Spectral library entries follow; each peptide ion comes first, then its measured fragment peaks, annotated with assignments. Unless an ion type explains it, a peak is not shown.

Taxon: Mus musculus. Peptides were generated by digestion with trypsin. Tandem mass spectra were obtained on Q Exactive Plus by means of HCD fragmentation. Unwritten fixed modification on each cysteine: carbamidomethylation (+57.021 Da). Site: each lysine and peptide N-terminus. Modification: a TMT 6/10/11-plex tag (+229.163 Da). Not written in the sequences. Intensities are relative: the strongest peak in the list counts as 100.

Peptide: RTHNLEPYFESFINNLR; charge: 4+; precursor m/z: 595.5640
102.055 9 immonium E
110.071 8 immonium H
120.081 100 immonium F
136.075 21 immonium Y
158.092 4 y1-NH3
175.118 18 y1
200.139 2 int NL-CO
207.112 9 int SF-CO
228.133 6 int NL
229.093 4 int NN
230.169 22 tag ion
233.128 10 int PY-CO
235.107 3 int SF
249.123 2 int FE-CO
261.122 6 int PY
277.117 4 int FE
288.202 4 y2
342.177 3 int INN
359.870 3 b7(3+)
361.201 5 b4-NH3(2+)
369.712 9 b4(2+)
385.219 2 y3-NH3
402.245 5 y3
426.255 11 b5(2+)
482.267 3 b6-NH3(2+)
490.776 40 b6(2+)
499.260 5 y4-NH3
516.287 25 y4
530.790 3 b7-NH3(2+)
539.302 39 b7(2+)
620.833 37 b8(2+)
629.371 21 y5
694.366 10 b9(2+)
758.887 8 b10(2+)
776.438 8 y6
793.399 8 b11-H2O(2+)
802.402 3 b11(2+)
863.470 13 y7
952.550 2 a6
980.544 8 b6
992.512 4 y8
Probability correct: 0.99

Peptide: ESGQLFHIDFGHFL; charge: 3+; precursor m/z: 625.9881
101.071 2 immonium Q
110.071 100 immonium H
120.080 69 immonium F
167.092 7 int GH-CO
195.087 2 int GH
223.154 4 int HI-CO
230.169 10 tag ion
251.149 3 int HI
257.138 4 int FH-CO
279.169 6 y2
285.133 5 int FH
331.217 2 a1
342.154 4 int FGH
359.211 3 b1
366.175 3 int HID
416.227 2 y3
446.242 2 b2
457.181 3 int DFGH
485.252 1 b3-H2O
503.263 4 b3
513.241 2 int FHID
514.769 14 b7(2+)
571.311 3 b8(2+)
603.326 6 a4
620.316 2 y5
628.824 13 b9(2+)
631.321 26 b4
702.359 2 b10(2+)
716.410 4 a5
717.326 1 y6-H2O
730.868 7 b11(2+)
731.368 7 b11(2+) 13C
735.342 2 y6
744.404 20 b5
863.477 3 a6
891.472 19 b6
1028.527 2 b7
Probability correct: 0.99

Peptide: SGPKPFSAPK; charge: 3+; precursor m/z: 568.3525
120.081 22 immonium F
230.170 100 tag ion
289.207 5 a1
316.200 8 y4(2+)
317.202 18 b1
374.223 9 b2
376.275 15 y1
414.770 30 b4(2+)
473.328 63 y2
536.830 9 b6(2+)
544.365 12 y3
562.352 6 precursor-H2O(3+)
580.347 16 b7(2+)
615.866 15 b8(2+)
631.398 13 y4
665.417 4 y8(2+)
693.928 9 y9(2+)
875.517 24 y6
1230.717 4 b8
Probability correct: 0.99

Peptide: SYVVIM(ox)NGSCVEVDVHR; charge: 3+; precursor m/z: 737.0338
110.071 24 immonium H
133.043 7 immonium C(cam)
136.075 13 immonium Y
158.092 11 y1-NH3
175.119 53 y1
230.170 45 tag ion
260.106 7 int CV
262.085 11 int M(ox)N
295.151 5 y2-NH3
312.177 13 y2
317.202 11 b1
411.246 34 y3
480.265 34 b2
526.273 13 y4
551.339 12 a3
579.333 71 b3
625.341 19 y5
650.407 8 a4
678.401 100 b4
715.697 6 precursor-CH4SO(3+)
754.381 29 y6
791.484 35 b5
853.450 20 y7
938.515 5 b6
1013.480 17 y8
1100.508 10 y9
1157.527 7 y10
1271.572 8 y11
Probability correct: 0.99

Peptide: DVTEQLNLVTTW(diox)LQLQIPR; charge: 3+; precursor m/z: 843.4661
101.071 14 immonium Q
102.055 9 immonium E
158.092 7 y1-NH3
159.091 7 immonium W
175.118 37 y1
183.112 8 int VT-H2O
200.139 13 int LN-CO
201.122 9 int VT
228.134 26 int LN
230.170 36 tag ion
242.149 15 int QL
255.144 21 y2-NH3
272.171 100 y2
320.123 12 int TW(diox)
345.196 18 b1
385.254 33 y3
403.160 8 int TTW(diox)-H2O
421.170 10 int TTW(diox)
444.265 25 b2
513.313 22 y4
527.302 13 b3-H2O
545.312 31 b3
626.397 22 y5
646.358 10 a4
656.342 7 b4-H2O
674.353 50 b4
754.455 20 y6
774.413 11 a5
802.412 99 b5
867.538 17 y7
915.493 29 b6
1029.538 48 b7
1068.582 12 y8-NH3
1085.603 7 y8
1142.624 14 b8
1186.657 12 y9
1241.686 15 b9
1287.703 36 y10
1386.766 10 y11
1387.774 11 y11 13C
Probability correct: 0.90